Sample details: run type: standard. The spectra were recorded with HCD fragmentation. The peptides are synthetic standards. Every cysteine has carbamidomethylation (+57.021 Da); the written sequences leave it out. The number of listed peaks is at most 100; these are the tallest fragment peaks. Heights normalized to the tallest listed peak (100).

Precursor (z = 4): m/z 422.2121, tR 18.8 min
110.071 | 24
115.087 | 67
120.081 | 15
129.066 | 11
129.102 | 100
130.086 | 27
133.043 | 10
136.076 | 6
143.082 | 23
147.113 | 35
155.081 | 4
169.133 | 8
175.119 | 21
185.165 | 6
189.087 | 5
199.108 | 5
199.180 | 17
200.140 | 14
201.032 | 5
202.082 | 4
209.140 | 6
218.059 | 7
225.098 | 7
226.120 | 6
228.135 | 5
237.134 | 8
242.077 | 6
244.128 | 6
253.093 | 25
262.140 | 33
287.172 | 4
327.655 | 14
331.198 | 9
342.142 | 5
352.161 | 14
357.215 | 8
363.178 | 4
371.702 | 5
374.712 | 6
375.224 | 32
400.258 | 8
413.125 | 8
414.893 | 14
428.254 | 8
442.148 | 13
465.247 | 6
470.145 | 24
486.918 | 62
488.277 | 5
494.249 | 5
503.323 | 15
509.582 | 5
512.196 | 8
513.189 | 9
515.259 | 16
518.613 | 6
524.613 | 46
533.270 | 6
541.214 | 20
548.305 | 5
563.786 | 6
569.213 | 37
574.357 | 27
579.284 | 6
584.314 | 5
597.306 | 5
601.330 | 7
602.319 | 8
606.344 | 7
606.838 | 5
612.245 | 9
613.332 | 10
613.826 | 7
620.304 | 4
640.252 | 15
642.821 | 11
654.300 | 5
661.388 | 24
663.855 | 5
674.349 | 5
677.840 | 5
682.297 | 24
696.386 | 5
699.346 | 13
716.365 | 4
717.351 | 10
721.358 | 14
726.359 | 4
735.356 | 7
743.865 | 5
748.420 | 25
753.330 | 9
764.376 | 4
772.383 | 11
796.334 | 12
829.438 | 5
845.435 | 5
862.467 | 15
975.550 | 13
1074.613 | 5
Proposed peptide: AAGCDHVLNSSAKIDK (confidence 0.99)
Modifications: only the fixed ones
Chemical formula: C69H116N22O25S
Error: -0.6 ppm
Intensity explained: 49%
Cleavages seen: 14 of 15
Neutral mass: 1684.819 Da
Order not fixed by the main ion series: none
Peak annotations: 129.102 y1-H2O, 115.087 a2, 147.113 y1, 262.140 y2, 375.224 y3, 130.086 y1-NH3, 574.357 y5, 748.420 y7, 661.388 y6, 110.071 imm. H, 470.145 int GCDH, 143.082 b2, 515.259 y14+++, 503.323 y4, 862.467 y8, 352.161 int DHV, 975.550 y9, 772.383 y14++, 133.043 imm. C(cam), 331.198 y6++, 512.196 int CDHV, 428.254 int AKID, 413.125 int CDH, 400.258 int SAKI, 357.215 y3-H2O, 735.356 y13-NH3++, 606.344 y11++, 244.128 y2-H2O, 374.712 y7++, 465.247 int DHVL, 1074.613 y10, 663.855 y12++, 488.277 y9++, 845.435 y8-NH3, 743.865 y13++, 287.172 int SAK